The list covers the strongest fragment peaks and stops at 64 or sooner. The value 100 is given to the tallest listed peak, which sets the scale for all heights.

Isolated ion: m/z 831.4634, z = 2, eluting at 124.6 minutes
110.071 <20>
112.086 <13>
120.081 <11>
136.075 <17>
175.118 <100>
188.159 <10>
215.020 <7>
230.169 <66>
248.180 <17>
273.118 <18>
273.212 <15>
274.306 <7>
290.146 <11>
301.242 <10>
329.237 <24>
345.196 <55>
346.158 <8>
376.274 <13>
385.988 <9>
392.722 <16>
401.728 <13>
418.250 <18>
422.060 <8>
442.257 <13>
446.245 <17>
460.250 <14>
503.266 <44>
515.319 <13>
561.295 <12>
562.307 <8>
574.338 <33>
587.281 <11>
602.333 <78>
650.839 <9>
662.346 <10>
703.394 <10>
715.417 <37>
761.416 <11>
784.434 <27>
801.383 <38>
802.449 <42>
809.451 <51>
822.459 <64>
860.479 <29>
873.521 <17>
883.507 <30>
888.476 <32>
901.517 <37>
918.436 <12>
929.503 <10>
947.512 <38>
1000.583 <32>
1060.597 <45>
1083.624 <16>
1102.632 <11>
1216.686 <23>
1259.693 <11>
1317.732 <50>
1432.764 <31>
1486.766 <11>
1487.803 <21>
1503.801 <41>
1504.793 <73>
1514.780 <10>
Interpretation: (+229.16)-DTGVISVVTTGLDR (99%)
Monoisotopic mass: 1660.9199 Da
Error: -4.6 ppm
Share of listed intensity explained: 64%
From protein: Cadherin-1 (CDH1, A0ABI7W4I5)
Species: Felis catus
Peak identities: {"112.086": "imm R-NH3", "175.118": "y_1", "230.169": "intact tag", "273.118": "y_2-NH3", "290.146": "y_2", "345.196": "b_1", "418.250": "a_2", "446.245": "b_2", "460.250": "y_4", "503.266": "b_3", "561.295": "y_5", "574.338": "a_4", "602.333": "b_4", "662.346": "y_6", "715.417": "b_5", "761.416": "y_7", "784.434": "b_6-H2O", "802.449": "b_6", "822.459": "prec-H2O++", "860.479": "y_8", "873.521": "a_7", "883.507": "b_7-H2O", "901.517": "b_7", "929.503": "y_9-H2O", "947.512": "y_9", "1000.583": "b_8", "1060.597": "y_10", "1083.624": "b_9-H2O", "1216.686": "y_12", "1259.693": "b_11", "1317.732": "y_13", "1487.803": "b_13"}

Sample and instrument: The biological source of the sample is Felis catus. Digestion: trypsin. The mass spectrometer used for acquisition was Orbitrap Fusion Lumos.